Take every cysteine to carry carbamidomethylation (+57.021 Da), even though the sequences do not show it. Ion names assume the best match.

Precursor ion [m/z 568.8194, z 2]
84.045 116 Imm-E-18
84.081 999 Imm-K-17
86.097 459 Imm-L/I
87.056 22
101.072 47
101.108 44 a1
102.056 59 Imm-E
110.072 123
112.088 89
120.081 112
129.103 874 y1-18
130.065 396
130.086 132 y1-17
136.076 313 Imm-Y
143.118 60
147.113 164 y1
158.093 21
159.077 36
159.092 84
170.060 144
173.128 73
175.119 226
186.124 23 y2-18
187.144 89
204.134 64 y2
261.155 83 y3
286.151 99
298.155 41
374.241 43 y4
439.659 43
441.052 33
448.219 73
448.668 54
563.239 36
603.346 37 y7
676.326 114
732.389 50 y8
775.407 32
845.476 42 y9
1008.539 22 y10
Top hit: KYIETGALGGK [99%]
PTMs: none
Formula: C51H85N13O16
Backbone bonds with an ion: 8 of 10
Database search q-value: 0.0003
Precursor neutral mass: 1135.624 Da
Order taken from the database: T5-A7

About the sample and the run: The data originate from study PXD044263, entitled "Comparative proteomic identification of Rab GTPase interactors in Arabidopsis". The analysed material came from Arabidopsis thaliana. Sample details: strain: Col-0; material: roots; treatment: naphthyl acetic acid; dose: 5 µM; time: 3 days after treatment (17 days growth); medium: 0.3x Murashige and Skoog, 1% sucrose, liquid; extract: anti-GFP co-immunoprecipitation of crosslinked microsomes. The protease here was trypsin. Acquired on Q Exactive.